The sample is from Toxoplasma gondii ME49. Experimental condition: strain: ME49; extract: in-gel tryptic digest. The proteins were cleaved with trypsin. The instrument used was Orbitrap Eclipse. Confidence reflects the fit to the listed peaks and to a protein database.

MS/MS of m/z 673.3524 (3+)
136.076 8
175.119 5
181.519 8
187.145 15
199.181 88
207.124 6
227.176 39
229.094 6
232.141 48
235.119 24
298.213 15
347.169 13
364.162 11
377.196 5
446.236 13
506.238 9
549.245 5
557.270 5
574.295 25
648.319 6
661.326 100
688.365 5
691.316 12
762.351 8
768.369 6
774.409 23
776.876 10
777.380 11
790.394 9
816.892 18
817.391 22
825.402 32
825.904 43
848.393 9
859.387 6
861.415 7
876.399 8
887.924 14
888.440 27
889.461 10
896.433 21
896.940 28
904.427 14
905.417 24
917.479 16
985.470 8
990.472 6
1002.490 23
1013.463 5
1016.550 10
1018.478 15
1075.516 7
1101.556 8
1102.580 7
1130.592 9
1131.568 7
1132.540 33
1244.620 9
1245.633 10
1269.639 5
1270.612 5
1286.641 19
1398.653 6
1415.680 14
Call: LIAAPHEGQVNNLSQVDGR
Estimated confidence: almost certain, 99%
Molecular formula: C85H140N28O29
Monoisotopic mass: 2017.0341 Da
Precursor error: +0.6 ppm
Intensity explained: 76%
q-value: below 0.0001
From protein: Uncharacterized protein (TGME49_235380, S8EZW4)
Position in protein: 151-169
Taxon: Toxoplasma gondii
Order taken from the database: G8-Q9
Peak assignments:
175.119 → y1
232.141 → y2
347.169 → y3
446.236 → y4
574.295 → y5
661.326 → y6
774.409 → y7
888.440 → y8
1002.490 → y9
1101.556 → y10
1286.641 → y12
1415.680 → y13
776.876 → y14++
825.402 → y15++
896.433 → y17++
227.176 → b2
298.213 → b3
917.479 → b9
1016.550 → b10
1130.592 → b11
1244.620 → b12
557.270 → y5-NH3
985.470 → y9-NH3
1269.639 → y12-NH3
1398.653 → y13-NH3
768.369 → y14-NH3++
816.892 → y15-NH3++
887.924 → y17-NH3++
199.181 → a2
207.124 → internal PH-CO
229.094 → internal NN
235.119 → internal PH
364.162 → internal PHE
549.245 → internal PHEGQ
777.380 → y14++ 13C
817.391 → y15-NH3++ 13C
825.904 → y15++ 13C
896.940 → y17++ 13C
1245.633 → b12 13C
Another precursor seems to contribute: TLGGLGC[Carbamidomethyl]SVETPR, charge 2, m/z 673.84; its peaks: y6 688.365, y7 848.393, y8 905.417, y10 1075.516, y11 1132.540